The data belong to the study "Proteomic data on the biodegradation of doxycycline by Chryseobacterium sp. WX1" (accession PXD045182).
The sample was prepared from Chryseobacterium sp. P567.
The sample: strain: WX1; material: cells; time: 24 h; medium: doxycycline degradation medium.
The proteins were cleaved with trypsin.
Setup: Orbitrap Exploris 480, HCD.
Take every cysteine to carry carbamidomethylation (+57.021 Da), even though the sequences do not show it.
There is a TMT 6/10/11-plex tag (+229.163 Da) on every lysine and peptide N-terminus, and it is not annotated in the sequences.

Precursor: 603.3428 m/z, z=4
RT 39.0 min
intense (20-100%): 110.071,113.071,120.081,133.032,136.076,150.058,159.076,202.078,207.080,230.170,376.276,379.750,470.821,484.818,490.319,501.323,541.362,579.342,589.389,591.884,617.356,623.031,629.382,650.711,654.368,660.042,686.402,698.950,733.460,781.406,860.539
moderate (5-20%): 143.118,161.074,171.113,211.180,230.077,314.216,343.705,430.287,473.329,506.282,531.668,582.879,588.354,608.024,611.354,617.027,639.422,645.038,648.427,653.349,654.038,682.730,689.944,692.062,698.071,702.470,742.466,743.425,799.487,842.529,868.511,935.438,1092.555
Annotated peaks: 110.071: imm. H; 143.118: internal LG-28; 150.058: y1; 171.113: internal LG; 207.080: y2; 230.077: internal DN; 230.170: intact tag; 314.216: b2-17^2; 379.750: b3^2; 484.818: b5^2; 541.362: b6^2; 579.342: b12^3; 582.879: b7-18^2; 591.884: b7^2; 617.356: b13^3; 639.422: b8-18^2; 648.427: b8^2; 660.042: b14^3; 689.944: b9-18^2; 698.950: b9^2; 733.460: b10-18^2; 742.466: b10^2; 868.511: b12^2
Hits:
  GKNPIITLTSHDNQLLGM [0.99]
PTMs: only the fixed ones
Formula: C100[13C]8H182N26[15N]2O31S
Mass error: -1.4 ppm
Explained intensity: 44%
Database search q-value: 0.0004
Observed mass: 2409.342 Da
Peptide ends: one end was not made by the enzyme